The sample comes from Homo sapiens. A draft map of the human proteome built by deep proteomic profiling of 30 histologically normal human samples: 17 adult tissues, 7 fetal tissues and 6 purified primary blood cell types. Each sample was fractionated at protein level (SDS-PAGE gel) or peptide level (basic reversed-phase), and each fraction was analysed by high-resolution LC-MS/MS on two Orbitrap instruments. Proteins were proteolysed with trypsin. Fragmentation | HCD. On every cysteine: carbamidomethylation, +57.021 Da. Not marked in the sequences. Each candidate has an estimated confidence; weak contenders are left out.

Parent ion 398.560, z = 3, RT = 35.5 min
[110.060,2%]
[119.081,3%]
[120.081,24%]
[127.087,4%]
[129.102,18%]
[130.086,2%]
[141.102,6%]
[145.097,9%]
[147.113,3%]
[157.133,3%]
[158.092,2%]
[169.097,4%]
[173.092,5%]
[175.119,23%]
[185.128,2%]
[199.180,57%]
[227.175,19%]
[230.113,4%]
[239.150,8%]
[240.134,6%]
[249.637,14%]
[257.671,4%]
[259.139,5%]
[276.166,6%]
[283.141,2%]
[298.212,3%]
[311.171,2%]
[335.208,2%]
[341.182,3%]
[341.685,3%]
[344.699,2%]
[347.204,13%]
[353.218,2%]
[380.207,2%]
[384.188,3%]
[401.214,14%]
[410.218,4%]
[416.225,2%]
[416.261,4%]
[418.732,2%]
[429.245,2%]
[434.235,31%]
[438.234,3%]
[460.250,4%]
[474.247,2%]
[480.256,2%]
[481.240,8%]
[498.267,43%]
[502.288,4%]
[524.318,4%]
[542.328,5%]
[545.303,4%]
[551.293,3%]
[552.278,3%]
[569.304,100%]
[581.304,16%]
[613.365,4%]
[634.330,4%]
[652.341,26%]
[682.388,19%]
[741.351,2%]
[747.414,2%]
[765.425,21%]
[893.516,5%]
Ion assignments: y1 +R (175.119), y2 +T (276.166), y3 +A (347.204), y4 +S (434.235), y5 +F (581.304), y6 +A (652.341), y7 +I (765.425), y8 +K (893.516), b2 +AT (173.092), b4 +QK (429.245), b5 +I (542.328), b6 +A (613.365), y1-NH3 (158.092), y2-NH3 (259.139), y4-H2O (416.225), y6-H2O (634.330), y7-H2O (747.414), y9-H2O++ (502.288), b3-H2O (283.141), b5-H2O (524.318), a2 (145.097), immonium F (120.081)
First choice: ATQKIAFSATR
ID confidence: confident
Modified residues: none; Calculated monoisotopic mass: 1192.6564 Da; Share of listed intensity explained: 35%; Bond coverage: 9 of 10; From protein: Complement C1q subcomponent subunit B (C1QB, P02746)